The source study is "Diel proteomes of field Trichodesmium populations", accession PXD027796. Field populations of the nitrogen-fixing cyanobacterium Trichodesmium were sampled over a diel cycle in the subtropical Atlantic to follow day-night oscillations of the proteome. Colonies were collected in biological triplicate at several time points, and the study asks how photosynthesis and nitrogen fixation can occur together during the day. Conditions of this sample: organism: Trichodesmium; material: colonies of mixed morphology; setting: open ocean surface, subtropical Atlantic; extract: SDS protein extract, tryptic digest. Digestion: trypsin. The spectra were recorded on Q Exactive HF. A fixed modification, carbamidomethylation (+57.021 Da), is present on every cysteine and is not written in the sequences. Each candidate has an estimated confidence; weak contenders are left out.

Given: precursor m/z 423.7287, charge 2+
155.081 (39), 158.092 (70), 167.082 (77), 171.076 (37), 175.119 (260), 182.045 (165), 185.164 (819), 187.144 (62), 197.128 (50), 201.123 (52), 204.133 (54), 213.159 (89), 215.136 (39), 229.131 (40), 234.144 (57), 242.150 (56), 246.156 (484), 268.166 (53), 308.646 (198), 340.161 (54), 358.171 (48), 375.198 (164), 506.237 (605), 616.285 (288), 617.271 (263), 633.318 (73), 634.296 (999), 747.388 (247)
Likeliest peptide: VLQMEAR, 0.99
Mods: none; Chemical formula: C35H63N11O11S; Calculated monoisotopic mass: 845.4429 Da; Explained intensity: 85%; Cleavages seen: 6 of 6; Precursor neutral mass: 845.443 Da
Peaks accounted for:
ion	m/z
y1-NH3	158.09
y1	175.12
a2	185.16
b2	213.16
y2-NH3	229.13
internal LQ	242.15
y2	246.16
y5-H2O 2+	308.65
y3-NH3	358.17
y3	375.20
y4	506.24
y5-H2O	616.29
y5-NH3	617.27
y5	634.30
y6	747.39